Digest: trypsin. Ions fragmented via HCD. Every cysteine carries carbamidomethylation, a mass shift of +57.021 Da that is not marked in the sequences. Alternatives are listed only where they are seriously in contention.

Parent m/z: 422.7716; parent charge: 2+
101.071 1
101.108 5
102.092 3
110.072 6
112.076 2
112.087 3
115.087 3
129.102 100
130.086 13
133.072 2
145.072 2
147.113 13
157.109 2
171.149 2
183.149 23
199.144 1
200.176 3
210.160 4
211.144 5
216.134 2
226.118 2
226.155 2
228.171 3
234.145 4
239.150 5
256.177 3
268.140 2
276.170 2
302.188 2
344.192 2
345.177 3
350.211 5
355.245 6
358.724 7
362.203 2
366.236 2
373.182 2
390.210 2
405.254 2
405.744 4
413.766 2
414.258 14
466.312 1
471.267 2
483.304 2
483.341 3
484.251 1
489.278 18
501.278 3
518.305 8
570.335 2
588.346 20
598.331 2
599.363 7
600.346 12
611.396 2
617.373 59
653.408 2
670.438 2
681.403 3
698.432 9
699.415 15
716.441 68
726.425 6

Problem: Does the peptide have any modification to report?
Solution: Modifications to report: none.

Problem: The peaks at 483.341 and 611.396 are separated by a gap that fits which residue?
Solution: The interval measures 128.055 and matches glutamine (Q), residue mass 128.059.

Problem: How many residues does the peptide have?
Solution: 7 residues.

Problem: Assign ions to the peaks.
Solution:
| m/z | ion |
|---|---|
| 101.07 | Imm-Q |
| 101.11 | a1 |
| 112.09 | Imm-R-NH3 |
| 129.10 | y1-H2O |
| 130.09 | y1-NH3 |
| 147.11 | y1 |
| 171.15 | int. VV-CO |
| 199.14 | int. VV |
| 200.18 | a2 |
| 210.16 | b2-H2O |
| 211.14 | b2-NH3 |
| 216.13 | y2-H2O |
| 228.17 | b2 |
| 234.15 | y2 |
| 256.18 | int. VR |
| 344.19 | y3-H2O |
| 345.18 | y3-NH3 |
| 350.21 | y6-NH3^2 |
| 355.25 | int. VVR |
| 358.72 | y6^2 |
| 362.20 | y3 |
| 413.77 | prec-H2O^2 |
| 414.26 | prec-NH3^2 |
| 466.31 | b4-NH3 |
| 471.27 | int. VRQS |
| 483.30 | int. VVRQ |
| 483.34 | b4 |
| 501.28 | y4-NH3 |
| 518.31 | y4 |
| 599.36 | y5-H2O |
| 600.35 | y5-NH3 |
| 611.40 | b5 |
| 617.37 | y5 |
| 670.44 | a6 |
| 681.40 | b6-NH3 |
| 698.43 | b6 |
| 699.42 | y6-NH3 |
| 716.44 | y6 |

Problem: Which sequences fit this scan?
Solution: KVVRQSK
Estimated probability: 99%
Lower-ranked matches: none in contention

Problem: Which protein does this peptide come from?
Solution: Coronin-1B (Coro1b, Q9WUM3), residues 5 to 11.